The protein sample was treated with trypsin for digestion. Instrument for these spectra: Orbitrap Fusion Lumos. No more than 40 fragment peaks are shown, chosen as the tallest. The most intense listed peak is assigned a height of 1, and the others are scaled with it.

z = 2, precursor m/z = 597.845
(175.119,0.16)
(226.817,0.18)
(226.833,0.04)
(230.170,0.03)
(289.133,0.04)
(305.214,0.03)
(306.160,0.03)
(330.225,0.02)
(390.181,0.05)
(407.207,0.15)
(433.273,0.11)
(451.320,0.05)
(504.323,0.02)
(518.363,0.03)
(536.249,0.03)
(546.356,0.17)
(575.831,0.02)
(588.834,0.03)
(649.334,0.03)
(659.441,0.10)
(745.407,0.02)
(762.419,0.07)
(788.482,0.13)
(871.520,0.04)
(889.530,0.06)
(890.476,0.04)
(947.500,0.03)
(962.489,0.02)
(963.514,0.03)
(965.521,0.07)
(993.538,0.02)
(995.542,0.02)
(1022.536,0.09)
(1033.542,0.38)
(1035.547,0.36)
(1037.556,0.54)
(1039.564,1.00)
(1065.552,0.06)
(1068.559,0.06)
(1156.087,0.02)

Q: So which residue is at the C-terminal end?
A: Arginine, written R.

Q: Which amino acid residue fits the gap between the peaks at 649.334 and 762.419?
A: The separation is 113.085, consistent with leucine or isoleucine (L/I) at residue mass 113.084.

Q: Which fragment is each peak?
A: 175.119 y1; 289.133 y2-NH3; 305.214 tag ion; 306.160 y2; 390.181 y3-NH3; 407.207 y3; 433.273 b1; 518.363 a2; 536.249 y4; 546.356 b2; 588.834 precursor-H2O(2+); 649.334 y5; 659.441 b3; 762.419 y6; 788.482 b4; 871.520 b5-H2O; 889.530 b5

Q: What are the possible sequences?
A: [TMTpro]-QIIETMR
Chance of being right: 99%